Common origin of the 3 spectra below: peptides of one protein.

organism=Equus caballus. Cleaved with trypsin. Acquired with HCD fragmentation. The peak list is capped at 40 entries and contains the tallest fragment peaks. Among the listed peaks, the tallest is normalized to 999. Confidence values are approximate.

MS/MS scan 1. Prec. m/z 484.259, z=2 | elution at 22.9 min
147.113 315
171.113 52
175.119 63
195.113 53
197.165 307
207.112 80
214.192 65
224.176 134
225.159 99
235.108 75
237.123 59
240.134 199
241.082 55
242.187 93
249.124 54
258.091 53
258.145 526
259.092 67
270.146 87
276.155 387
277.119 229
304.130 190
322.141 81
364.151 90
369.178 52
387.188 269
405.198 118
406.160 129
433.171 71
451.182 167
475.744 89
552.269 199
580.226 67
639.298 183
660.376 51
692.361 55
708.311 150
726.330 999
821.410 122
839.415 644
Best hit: KLSSFEEK, probability 0.99
Marked peaks: 147.113 = y1 | 276.155 = y2 | 405.198 = y3 | 552.269 = y4 | 639.298 = y5 | 726.330 = y6 | 839.415 = y7 | 242.187 = b2 | 692.361 = b6 | 821.410 = b7 | 258.145 = y2-18 | 387.188 = y3-18 | 224.176 = b2-18 | 225.159 = b2-17 | 214.192 = a2 | 475.744 = parent-17(2+) | 207.112 = int(SF-28) | 235.108 = int(SF) | 241.082 = int(EE-18) | 249.124 = int(FE-28) | 259.092 = int(EE) | 277.119 = int(FE) | 304.130 = int(SSF-18) | 322.141 = int(SSF) | 364.151 = int(SFE) | 406.160 = int(FEE) | 451.182 = int(SSFE)

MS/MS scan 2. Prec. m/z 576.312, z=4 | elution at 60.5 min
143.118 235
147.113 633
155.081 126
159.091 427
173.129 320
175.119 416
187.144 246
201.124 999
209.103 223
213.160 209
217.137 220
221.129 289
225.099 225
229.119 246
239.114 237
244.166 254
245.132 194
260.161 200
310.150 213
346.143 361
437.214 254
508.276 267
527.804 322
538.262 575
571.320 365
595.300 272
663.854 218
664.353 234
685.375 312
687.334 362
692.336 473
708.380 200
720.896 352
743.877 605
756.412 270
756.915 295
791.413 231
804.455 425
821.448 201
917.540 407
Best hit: DIAHTPGVAADLSHIETRATVK, probability 0.99
Marked peaks: 147.113 = y1 | 804.455 = y7 | 917.540 = y8 | 527.804 = y9(2+) | 571.320 = y10(2+) | 685.375 = y12(2+) | 720.896 = y13(2+) | 756.412 = y14(2+) | 229.119 = b2 | 437.214 = b4 | 538.262 = b5 | 692.336 = b7 | 201.124 = a2 | 155.081 = int(PG) | 209.103 = int(AH) | 225.099 = int(SH) | 239.114 = int(HT) | 310.150 = int(AHT) | 756.915 = y14(2+) M+1

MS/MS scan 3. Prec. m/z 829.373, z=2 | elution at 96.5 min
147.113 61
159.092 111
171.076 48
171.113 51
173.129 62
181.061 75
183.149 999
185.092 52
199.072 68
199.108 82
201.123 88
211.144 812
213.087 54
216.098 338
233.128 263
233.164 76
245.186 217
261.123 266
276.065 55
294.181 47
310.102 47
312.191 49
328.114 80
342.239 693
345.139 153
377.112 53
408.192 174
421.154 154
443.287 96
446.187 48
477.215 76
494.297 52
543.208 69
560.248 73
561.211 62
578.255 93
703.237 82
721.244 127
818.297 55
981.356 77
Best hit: SQETDC(cam)PYFSTPLL, probability 0.99
Marked peaks: 245.186 = y2 | 342.239 = y3 | 443.287 = y4 | 216.098 = b2 | 345.139 = b3 | 446.187 = b4 | 561.211 = b5 | 721.244 = b6 | 818.297 = b7 | 981.356 = b8 | 199.072 = b2-17 | 328.114 = b3-17 | 543.208 = b5-18 | 703.237 = b6-18 | 294.181 = int(TPL-18) | 312.191 = int(TPL) | 377.112 = int(TDC(cam)) | 408.192 = int(PYF) | 421.154 = int(C(cam)PY)

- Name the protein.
  Malate dehydrogenase (MDH2, F6TYW4).

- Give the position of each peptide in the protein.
  DIAHTPGVAADLSHIETRATVK (57-78), SQETDCPYFSTPLL (280-293), KLSSFEEK (307-314).

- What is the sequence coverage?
  13%, that is 44 of 338 residues.